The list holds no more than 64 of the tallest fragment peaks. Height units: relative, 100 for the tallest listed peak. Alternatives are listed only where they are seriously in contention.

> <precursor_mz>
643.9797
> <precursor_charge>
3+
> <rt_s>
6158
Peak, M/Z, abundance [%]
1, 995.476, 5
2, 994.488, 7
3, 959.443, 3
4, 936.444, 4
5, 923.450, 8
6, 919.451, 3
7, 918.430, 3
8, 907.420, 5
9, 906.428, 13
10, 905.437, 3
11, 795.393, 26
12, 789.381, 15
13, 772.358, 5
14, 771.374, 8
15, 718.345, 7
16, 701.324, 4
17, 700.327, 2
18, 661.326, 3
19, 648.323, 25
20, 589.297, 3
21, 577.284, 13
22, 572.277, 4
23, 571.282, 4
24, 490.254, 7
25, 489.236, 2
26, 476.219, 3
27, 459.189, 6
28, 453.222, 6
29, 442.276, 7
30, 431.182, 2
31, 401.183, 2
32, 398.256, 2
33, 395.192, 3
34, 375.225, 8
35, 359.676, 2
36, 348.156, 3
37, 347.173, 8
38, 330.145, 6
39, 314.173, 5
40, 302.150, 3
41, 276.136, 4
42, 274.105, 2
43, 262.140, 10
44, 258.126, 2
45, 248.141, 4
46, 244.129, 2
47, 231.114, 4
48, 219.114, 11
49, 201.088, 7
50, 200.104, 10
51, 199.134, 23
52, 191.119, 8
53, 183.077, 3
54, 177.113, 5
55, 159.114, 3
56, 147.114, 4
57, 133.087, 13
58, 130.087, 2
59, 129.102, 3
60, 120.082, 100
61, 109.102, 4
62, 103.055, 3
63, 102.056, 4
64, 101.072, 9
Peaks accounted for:
147.114  y1 +K
262.140  y2 +D
375.225  y3 +L
490.254  y4 +D
577.284  y5 +S
648.323  y6 +A
795.393  y7 +F
923.450  y8 +Q
994.488  y9 +A
571.282  y10^2+ +F
276.136  b2 +QF
347.173  b3 +A
476.219  b4 +E
589.297  b5 +L
718.345  b6 +E
789.381  b7 +A
936.444  b8 +F
129.102  y1-H2O
130.087  y1-NH3
244.129  y2-H2O
905.437  y8-H2O
906.428  y8-NH3
453.222  y8-H2O^2+
489.236  y9-NH3^2+
258.126  b2-H2O
330.145  b3-NH3
459.189  b4-NH3
572.277  b5-NH3
700.327  b6-H2O
701.324  b6-NH3
771.374  b7-H2O
772.358  b7-NH3
918.430  b8-H2O
101.072  a1
248.141  a2
183.077  internal AE-H2O
191.119  internal FA-CO
200.104  internal AQ
201.088  internal AE
219.114  internal FA
274.105  internal ASD
314.173  internal AEL
348.156  internal FAE
431.182  internal SDLD
102.056  E immonium
120.082  F immonium
Peptide candidates: {"QFAELEAFAQFASDLDK": "99%"}
Mods: none
Formula: C88H128N20O29
Bond coverage: 15 of 16
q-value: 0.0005
Peptide ends: one end was not made by the enzyme
Order taken from the database: Q1-F2

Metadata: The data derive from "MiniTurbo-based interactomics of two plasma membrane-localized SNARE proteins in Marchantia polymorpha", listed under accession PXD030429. Sampled organism(s): Marchantia polymorpha. Enzymatic digestion was performed using trypsin. Peptides were fragmented with HCD and the spectra were recorded on Q Exactive.